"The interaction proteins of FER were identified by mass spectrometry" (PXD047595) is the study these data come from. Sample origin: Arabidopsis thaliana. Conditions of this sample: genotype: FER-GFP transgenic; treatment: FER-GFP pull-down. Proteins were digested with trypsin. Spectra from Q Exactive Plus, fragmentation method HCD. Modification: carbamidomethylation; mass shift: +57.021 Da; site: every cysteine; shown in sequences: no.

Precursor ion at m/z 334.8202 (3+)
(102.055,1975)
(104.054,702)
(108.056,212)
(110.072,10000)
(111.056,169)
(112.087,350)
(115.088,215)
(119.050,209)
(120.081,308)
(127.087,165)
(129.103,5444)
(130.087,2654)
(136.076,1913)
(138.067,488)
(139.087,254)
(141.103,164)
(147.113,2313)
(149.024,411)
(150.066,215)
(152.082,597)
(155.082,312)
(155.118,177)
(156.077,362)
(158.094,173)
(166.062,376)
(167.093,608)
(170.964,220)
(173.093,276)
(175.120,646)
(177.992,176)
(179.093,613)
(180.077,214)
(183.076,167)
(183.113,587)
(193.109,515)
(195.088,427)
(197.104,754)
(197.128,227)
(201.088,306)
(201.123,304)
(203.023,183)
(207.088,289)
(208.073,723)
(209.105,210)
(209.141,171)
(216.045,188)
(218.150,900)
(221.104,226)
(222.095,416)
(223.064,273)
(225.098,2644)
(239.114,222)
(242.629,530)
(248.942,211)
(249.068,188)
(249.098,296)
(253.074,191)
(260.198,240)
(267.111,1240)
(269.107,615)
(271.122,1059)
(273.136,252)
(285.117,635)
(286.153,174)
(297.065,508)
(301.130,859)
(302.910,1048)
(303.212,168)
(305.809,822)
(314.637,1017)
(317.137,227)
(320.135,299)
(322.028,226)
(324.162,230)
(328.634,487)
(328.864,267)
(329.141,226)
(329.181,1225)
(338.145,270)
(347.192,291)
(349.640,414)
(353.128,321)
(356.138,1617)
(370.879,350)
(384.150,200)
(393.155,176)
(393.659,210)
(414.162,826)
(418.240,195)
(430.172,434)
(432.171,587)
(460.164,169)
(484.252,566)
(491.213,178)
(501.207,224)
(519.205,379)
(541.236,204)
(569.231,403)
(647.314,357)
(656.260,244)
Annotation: 147.113 = y1 +K; 218.150 = y2 +A; 347.192 = y3 +E; 484.252 = y4 +H; 242.629 = y4++; 647.314 = y5 +Y; 324.162 = y5++; 305.809 = y7+++ +HM; 225.098 = b2 +SH; 356.138 = b3 +M; 519.205 = b4 +Y; 656.260 = b5 +H; 328.634 = b5++; 393.155 = b6++ +E; 129.103 = y1-H2O; 130.087 = y1-NH3; 201.123 = y2-NH3; 329.181 = y3-H2O; 207.088 = b2-H2O; 384.150 = b6-H2O++; 197.104 = a2; 173.093 = internal EA-CO; 183.076 = internal EA-H2O; 201.088 = internal EA; 239.114 = internal HE-CO; 249.098 = internal HE-H2O; 267.111 = internal HE; 269.107 = internal HM; 273.136 = internal YH-CO; 301.130 = internal YH; 320.135 = internal HEA-H2O; 338.145 = internal HEA; 430.172 = internal YHE; 432.171 = internal HMY; 501.207 = internal YHEA; 569.231 = internal HMYH; 102.055 = imm(E); 104.054 = imm(M); 110.072 = imm(H); 136.076 = imm(Y)
Peptide: SHMYHEAK - 99%
Error: -0.1 ppm
Bond coverage: 7 of 7
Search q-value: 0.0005
Precursor neutral mass: 1001.439 Da
Termini: one end was not made by the enzyme